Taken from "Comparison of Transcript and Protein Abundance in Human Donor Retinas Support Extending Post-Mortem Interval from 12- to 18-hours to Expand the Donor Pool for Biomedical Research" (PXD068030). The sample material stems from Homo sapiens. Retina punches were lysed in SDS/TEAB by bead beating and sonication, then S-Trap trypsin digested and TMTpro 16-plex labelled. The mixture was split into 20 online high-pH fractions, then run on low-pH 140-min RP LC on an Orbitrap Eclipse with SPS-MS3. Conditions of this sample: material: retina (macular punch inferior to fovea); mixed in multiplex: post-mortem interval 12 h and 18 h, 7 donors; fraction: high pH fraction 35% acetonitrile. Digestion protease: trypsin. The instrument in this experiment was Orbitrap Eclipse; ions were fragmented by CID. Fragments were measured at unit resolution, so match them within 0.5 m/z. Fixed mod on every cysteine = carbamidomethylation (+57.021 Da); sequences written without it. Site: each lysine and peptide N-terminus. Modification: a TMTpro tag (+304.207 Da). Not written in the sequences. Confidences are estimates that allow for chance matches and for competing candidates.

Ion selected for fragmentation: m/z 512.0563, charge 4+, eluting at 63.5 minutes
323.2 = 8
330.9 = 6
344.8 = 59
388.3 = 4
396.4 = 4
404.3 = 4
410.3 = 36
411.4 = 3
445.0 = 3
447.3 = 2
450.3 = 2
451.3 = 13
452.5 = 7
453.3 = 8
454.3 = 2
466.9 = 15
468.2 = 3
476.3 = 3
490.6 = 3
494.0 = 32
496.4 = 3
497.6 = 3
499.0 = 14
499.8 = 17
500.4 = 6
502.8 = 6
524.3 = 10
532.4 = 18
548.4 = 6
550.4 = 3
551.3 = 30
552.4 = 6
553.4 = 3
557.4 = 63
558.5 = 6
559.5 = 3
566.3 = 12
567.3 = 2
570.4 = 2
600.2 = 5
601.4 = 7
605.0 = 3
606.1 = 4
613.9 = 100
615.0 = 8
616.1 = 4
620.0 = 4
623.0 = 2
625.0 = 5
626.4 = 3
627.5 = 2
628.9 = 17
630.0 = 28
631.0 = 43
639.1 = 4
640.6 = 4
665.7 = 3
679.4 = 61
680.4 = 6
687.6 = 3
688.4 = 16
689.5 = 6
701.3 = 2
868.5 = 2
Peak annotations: 451.3 (y(1) +K) | 566.3 (y(2) +D) | 499.8 (y(3)++ +K) | 557.4 (y(4)++ +D) | 613.9 (y(5)++ +L) | 679.4 (y(6)++ +M) | 499.0 (y(7)+++ +H) | 404.3 (b(1) +V) | 551.3 (b(2) +F) | 688.4 (b(3) +H) | 344.8 (b(3)++) | 410.3 (b(4)++ +M) | 466.9 (b(5)++ +L) | 524.3 (b(6)++ +D) | 494.0 (b(7)+++ +K) | 532.4 (b(8)+++ +D) | 552.4 (b(2) iso1) | 567.3 (y(2) iso1) | 689.5 (b(3) iso1)
What it could be: {"VFHMLDKDK": "almost certain"}
PTMs: only the fixed ones
Calculated mass: 2044.1961 Da
Share of listed intensity explained: 66%
Cleavages seen: 8 of 8
Neutral mass: 2044.196 Da